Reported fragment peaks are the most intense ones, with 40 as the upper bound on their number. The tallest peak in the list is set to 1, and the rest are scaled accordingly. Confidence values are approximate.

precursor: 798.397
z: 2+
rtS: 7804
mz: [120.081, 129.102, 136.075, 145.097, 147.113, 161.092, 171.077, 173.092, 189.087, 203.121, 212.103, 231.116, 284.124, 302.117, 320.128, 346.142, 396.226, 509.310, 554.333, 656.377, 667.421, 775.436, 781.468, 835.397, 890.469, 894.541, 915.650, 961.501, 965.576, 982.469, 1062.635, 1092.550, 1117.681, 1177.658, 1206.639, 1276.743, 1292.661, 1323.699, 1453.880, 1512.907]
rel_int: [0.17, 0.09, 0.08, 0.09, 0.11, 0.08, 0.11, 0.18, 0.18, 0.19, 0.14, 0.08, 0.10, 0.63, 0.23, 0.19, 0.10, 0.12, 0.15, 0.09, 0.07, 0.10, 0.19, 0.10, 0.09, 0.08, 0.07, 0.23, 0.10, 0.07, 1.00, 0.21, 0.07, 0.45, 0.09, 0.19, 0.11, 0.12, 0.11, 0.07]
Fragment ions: y1 +K 147.113 | y7 775.436 | y8 +D 890.469 | y9 +A 961.501 | y10 +M 1092.550 | y12 +SL 1292.661 | b2 +TA 173.092 | y1-H2O 129.102 | a2 145.097
Putative peptide: TAMSLMADLGDLMVK (almost certain)
Mods: none | Calculated mass: 1594.7769 Da | Share of listed intensity explained: 18% | Protein: 1-acyl-sn-glycerol-3-phosphate acyltransferase (Agpat2, A6JTG5) | Taxon: Rattus norvegicus | Neutral mass: 1594.779 Da
Apparently also in the isolation window: STMVDPAINLFFLK, charge 2, m/z 798.43; its peaks: b2 189.087 | b3 320.128 | y4 554.333 | y5 667.421 | y7 894.541 | y9 1062.635 | y10 1177.658

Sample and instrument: Material from Rattus norvegicus was analysed. Proteins were subjected to digestion with trypsin. Run on Q Exactive.